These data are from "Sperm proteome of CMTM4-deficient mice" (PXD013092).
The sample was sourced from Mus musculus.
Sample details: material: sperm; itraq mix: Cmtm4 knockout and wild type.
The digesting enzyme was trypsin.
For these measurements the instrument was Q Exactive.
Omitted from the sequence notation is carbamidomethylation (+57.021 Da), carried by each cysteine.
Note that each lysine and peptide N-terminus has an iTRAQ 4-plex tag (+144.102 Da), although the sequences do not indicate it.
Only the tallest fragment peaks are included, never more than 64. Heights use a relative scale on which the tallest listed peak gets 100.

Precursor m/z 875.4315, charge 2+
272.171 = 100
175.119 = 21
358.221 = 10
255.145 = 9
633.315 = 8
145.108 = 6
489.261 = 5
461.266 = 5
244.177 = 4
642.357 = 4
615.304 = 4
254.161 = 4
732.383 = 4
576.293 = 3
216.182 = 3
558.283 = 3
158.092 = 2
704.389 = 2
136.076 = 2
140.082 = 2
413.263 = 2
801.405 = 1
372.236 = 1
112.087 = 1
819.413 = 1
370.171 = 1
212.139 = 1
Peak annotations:
175.12: y1 +R
272.17: y2 +P
642.36: y6
244.18: b1 +V
358.22: b2 +N
489.26: b3 +M
576.29: b4 +S
633.32: b5 +G
732.38: b6 +V
819.41: b7 +S
158.09: y1-NH3
254.16: y2-H2O
255.15: y2-NH3
370.17: y3-NH3
558.28: b4-H2O
615.30: b5-H2O
801.41: b7-H2O
216.18: a1
461.27: a3
704.39: a6
112.09: imm R-NH3
145.11: whole tag
Sequences that fit:
  VNMSGVSSSN[+0.9840]GVVDPR: fairly high, 95%
PTMs: deamidation on N10 | Chemical formula: C68[13C]3H120N21[15N]O27S | Share of listed intensity explained: 96% | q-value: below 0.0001